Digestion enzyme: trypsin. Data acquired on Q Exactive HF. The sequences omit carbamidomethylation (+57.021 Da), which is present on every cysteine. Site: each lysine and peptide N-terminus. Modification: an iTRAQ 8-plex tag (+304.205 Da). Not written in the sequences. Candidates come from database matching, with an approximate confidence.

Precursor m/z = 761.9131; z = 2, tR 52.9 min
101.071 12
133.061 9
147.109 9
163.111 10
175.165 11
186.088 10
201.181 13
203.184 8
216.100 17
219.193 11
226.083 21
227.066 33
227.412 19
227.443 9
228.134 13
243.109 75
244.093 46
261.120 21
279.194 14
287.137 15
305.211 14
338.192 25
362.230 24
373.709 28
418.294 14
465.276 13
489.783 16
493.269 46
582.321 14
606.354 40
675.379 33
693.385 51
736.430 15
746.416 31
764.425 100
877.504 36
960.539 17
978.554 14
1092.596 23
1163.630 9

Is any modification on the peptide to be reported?
None.

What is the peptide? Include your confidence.
1. GMLSAITNAVQN - 0.99

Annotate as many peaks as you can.
immonium Q 101.071, y1 133.061, internal NA 186.088, internal VQ 228.134, y2-H2O 243.109, y2-NH3 244.093, y2 261.120, intact tag 305.211, b1 362.230, a2 465.276, b2 493.269, b3 606.354, b4-H2O 675.379, b4 693.385, a5 736.430, b5-H2O 746.416, b5 764.425, b6 877.504, b7-H2O 960.539, b7 978.554, b8 1092.596, b9 1163.630

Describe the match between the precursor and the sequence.
The calculated m/z is 761.9137, so the error is -0.7 ppm.